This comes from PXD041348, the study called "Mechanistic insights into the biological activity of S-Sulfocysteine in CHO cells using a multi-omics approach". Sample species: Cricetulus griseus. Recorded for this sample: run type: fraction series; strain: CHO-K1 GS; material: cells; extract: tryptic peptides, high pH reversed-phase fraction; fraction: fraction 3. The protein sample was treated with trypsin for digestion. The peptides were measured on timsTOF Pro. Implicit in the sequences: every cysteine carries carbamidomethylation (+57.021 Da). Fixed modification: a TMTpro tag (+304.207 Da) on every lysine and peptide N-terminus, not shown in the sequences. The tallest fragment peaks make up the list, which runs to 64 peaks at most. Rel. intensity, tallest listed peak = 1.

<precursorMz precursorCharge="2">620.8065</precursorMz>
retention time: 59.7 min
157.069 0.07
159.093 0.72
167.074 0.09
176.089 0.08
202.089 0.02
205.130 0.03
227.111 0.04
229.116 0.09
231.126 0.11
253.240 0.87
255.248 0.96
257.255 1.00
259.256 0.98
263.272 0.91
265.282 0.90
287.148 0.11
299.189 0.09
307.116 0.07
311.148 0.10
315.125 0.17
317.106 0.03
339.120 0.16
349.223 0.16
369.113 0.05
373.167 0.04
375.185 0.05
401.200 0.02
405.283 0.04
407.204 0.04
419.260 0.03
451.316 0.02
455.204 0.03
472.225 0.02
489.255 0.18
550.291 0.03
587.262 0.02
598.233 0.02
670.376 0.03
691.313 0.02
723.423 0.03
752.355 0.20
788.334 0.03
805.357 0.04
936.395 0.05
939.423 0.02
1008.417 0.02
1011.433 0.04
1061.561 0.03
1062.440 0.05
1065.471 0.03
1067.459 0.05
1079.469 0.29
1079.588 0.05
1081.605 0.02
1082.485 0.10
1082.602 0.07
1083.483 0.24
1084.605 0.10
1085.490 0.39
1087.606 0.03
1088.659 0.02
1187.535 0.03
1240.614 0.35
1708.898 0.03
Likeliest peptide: MNSDWQR
Confidence: 85%
Other contenders: none of these, probability 15%
Chemical formula: C46[13C]7H82N14[15N]2O16S
Precursor mass error: -0.5 ppm
Intensity explained: 12%
Cleavages seen: 3 of 6
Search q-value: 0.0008
Neutral mass: 1239.598 Da
Assigned peaks:
imm W: 159.093
y3-17: 472.225
y3: 489.255
b2: 550.291
y5: 691.313
b4: 752.355
y6-17: 788.334
y6: 805.357